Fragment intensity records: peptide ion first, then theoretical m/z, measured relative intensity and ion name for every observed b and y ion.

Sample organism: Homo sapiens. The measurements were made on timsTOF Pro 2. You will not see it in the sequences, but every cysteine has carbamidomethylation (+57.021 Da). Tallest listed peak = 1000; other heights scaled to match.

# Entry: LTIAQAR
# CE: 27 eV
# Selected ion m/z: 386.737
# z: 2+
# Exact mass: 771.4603
#m/z	Intensity	annotation
246.156	240	y2
374.215	236	y3
445.252	771	y4
558.336	1000	y5
659.383	753	y6
//

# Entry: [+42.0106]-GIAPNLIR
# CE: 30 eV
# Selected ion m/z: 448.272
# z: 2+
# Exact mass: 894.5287
#m/z	Intensity	annotation
284.160	56	b3
288.203	39	y2
381.213	32	b4
401.287	46	y3
515.330	185	y4
612.383	1000	y5
721.424	36	b7
//

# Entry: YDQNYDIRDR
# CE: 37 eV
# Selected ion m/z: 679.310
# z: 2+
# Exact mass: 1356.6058
#m/z	Intensity	annotation
407.156	767	b3
521.199	700	b4
684.262	1000	b5
799.289	500	b6
837.421	511	y6
951.464	589	y7
1068.474	233	b8
1183.501	656	b9
//

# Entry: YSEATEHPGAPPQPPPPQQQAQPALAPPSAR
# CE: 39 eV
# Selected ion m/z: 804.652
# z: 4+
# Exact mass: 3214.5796
#m/z	Intensity	annotation
264.150	902	y5 2+
333.188	410	y3
380.145	279	b3
430.241	812	y4
440.256	967	y9 2+
504.285	623	y10 2+
527.294	1000	y5
598.331	836	y6
683.307	475	b13 2+
711.415	853	y7
731.833	361	b14 2+
731.892	623	y14 2+
780.360	713	b15 2+
780.418	623	y15 2+
782.452	459	y8
818.332	492	b7
828.886	541	b16 2+
828.944	549	y16 2+
877.413	606	b17 2+
877.471	820	y17 2+
879.505	877	y9
925.997	533	y18 2+
941.442	541	b18 2+
1005.471	844	b19 2+
1007.563	697	y10
1043.443	517	b10
1069.500	549	b20 2+
1078.600	524	y11
1140.496	771	b11
1169.048	705	b22 2+
1334.718	205	y13
1365.607	484	b13
1462.660	90	b14
//

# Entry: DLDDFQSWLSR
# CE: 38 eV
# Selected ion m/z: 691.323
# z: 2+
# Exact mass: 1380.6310
#m/z	Intensity	annotation
229.118	187	b2
262.151	104	y2
344.145	420	b3
375.235	259	y3
459.172	270	b4
561.314	1000	y4
606.241	254	b5
648.346	948	y5
734.299	47	b6
776.405	580	y6
821.331	451	b7
923.473	171	y7
1007.411	109	b8
1038.500	606	y8
1153.527	477	y9
//

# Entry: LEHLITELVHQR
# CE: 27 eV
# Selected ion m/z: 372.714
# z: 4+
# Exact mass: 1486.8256
#m/z	Intensity	annotation
380.193	355	b3
440.236	604	y3
539.305	1000	y4
652.389	479	y5
882.479	380	y7
//

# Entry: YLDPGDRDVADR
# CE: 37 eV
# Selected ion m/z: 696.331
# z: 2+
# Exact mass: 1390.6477
#m/z	Intensity	annotation
460.251	871	y4
546.256	588	b5
731.379	694	y6
846.406	1000	y7
932.411	706	b8
1031.479	459	b9
1217.543	412	b11
//

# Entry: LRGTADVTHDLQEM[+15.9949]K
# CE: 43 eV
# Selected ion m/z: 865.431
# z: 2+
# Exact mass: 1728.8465
#m/z	Intensity	annotation
423.191	505	y3
551.249	538	y4
614.326	742	b6
664.333	785	y5
713.394	688	b7
779.360	720	y6
916.419	527	y7
951.501	1000	b9
1017.467	398	y8
1066.528	677	b10
1116.535	97	y9
1179.612	419	b11
1307.670	237	b12
//

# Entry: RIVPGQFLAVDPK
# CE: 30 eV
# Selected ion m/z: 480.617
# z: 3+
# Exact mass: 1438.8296
#m/z	Intensity	annotation
244.166	1000	y2
359.193	243	y3
369.261	361	b3
395.229	231	y7 2+
458.261	379	y4
459.258	450	y8 2+
523.335	438	b5
529.298	716	y5
642.372	183	y12 2+
642.382	367	y6
651.394	681	b6
789.451	272	y7
798.462	444	b7
911.546	237	b8
//